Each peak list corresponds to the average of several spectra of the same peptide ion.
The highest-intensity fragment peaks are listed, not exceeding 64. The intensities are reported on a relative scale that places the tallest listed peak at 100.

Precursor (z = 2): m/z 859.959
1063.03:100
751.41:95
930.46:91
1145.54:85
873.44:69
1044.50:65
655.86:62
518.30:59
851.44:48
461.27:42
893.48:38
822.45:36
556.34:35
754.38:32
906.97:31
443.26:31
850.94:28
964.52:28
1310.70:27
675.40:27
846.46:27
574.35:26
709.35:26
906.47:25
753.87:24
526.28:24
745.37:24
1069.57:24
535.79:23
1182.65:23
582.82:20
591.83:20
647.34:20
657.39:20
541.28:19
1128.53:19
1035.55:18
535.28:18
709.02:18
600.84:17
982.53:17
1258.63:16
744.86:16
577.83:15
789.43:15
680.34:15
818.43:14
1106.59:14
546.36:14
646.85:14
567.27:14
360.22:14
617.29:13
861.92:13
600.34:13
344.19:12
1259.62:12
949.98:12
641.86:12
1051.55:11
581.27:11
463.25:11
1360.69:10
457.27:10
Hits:
- VIFTLTNGPEEPFVR 0.99
Modifications: none; Monoisotopic mass: 1717.9039 Da; Matched intensity: 49%; Backbone bonds with an ion: 9 of 14
Peaks accounted for:
344.19: int(PFV)
360.22: b3
443.26: b4-H2O
461.27: b4
463.25: int(FTLT)
518.30: y4
546.36: a5
556.34: b5-H2O
574.35: b5
647.34: y5
657.39: b6-H2O
675.40: b6
680.34: y12 2+
744.86: y13-H2O 2+
745.37: y13-NH3 2+
753.87: y13 2+
754.38: y13 2+ iso1
789.43: b7
846.46: b8
850.94: prec-H2O 2+
851.44: prec-NH3 2+
873.44: y7
930.46: y8
1044.50: y9
1145.54: y10
1258.63: y11
1259.62: y11 iso1

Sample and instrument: The sample was taken from Zea mays. Fragmentation mode: CID.